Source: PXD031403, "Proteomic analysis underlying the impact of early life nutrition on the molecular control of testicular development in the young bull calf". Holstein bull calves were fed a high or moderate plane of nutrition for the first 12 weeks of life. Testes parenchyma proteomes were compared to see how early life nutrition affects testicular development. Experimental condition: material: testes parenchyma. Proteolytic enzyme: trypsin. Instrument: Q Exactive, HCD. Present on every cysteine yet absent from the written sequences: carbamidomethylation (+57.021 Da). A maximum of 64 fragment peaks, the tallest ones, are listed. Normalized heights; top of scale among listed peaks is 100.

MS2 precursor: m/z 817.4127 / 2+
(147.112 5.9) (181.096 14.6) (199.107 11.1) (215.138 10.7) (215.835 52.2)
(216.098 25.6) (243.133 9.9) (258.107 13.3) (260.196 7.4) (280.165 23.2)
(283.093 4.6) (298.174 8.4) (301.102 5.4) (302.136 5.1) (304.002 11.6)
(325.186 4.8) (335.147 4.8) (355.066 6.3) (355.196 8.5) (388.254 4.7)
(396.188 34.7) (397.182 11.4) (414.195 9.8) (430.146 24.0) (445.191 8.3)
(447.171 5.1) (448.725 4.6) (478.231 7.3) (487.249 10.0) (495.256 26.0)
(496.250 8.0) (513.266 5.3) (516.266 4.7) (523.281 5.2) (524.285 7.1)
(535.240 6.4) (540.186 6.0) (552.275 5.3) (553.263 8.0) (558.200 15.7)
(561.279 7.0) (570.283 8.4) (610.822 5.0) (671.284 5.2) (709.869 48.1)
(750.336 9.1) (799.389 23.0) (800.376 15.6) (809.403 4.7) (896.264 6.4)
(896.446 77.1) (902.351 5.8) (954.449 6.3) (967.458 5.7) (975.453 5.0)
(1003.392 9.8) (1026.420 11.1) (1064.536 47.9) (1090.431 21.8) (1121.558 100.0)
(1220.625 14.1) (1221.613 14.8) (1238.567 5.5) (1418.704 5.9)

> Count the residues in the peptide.
It contains 17 residues.

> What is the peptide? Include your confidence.
- TNPTVGPAPPSQGPADK, 99%

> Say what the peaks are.
y12: 1121.558
y9: 896.446
y15²⁺: 709.869
y11: 1064.536
b4-H2O: 396.188
b5-H2O: 495.256
b2: 216.098
int(PTV-H2O): 280.165
y8: 799.389
int(PT-H2O): 181.096
y13: 1220.625
int(PT): 199.107
y5: 487.249
b4: 414.195
int(PTVG): 355.196
int(PTV): 298.174
b6: 570.283
b6-NH3: 553.263
y12²⁺: 561.279
y15: 1418.704
y1: 147.112
b6-H2O: 552.275
b5: 513.266
y13²⁺: 610.822
int(VGPA): 325.186
y9²⁺: 448.725
Probable second peptide in the scan: LESDVSTQM[Oxidation]EYCR (2+, m/z 817.35): b2 243.133, y2 335.147, b4 445.191, y6 902.351, y7 1003.392, y8 1090.431